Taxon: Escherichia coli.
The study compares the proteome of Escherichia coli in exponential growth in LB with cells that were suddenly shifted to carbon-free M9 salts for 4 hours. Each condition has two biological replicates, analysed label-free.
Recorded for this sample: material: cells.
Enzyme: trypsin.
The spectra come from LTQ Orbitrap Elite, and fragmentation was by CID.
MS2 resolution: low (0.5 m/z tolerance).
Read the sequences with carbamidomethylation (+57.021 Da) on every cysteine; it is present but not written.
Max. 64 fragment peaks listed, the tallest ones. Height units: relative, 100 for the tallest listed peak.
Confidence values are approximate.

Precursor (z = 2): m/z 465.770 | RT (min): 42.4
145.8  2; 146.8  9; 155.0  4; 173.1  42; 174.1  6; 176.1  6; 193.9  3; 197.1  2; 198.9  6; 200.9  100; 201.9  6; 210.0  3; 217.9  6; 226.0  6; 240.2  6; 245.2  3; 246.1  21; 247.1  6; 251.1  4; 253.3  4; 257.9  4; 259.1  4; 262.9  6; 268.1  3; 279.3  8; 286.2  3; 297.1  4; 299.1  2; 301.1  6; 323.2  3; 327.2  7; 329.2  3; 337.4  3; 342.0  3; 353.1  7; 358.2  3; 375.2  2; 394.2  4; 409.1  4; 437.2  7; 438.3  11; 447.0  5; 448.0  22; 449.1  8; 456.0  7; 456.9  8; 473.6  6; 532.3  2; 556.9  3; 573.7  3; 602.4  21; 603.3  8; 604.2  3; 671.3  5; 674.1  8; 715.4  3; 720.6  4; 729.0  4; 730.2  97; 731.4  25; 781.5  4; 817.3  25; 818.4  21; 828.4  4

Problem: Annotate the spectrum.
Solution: y1 at 146.8 | y2 at 246.1 | y5 at 602.4 | y7 at 730.2 | y8 at 817.3 | b2 at 200.9 | a2 at 173.1 | y5 isotope at 603.3 | y7 isotope at 731.4

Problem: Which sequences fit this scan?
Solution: ISGAENIVK
Match confidence: 99%
Competing matches: none

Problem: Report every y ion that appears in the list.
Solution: y1, y2, y5, y7 and y8.

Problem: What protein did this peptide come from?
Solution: Uncharacterized protein YegR (yegR, P76406), residues 59 to 67.

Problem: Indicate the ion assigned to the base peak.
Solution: Peak m/z 200.9 -> b2: the first 2 residues (IS), charge 1+.

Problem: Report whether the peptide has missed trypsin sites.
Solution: It has none.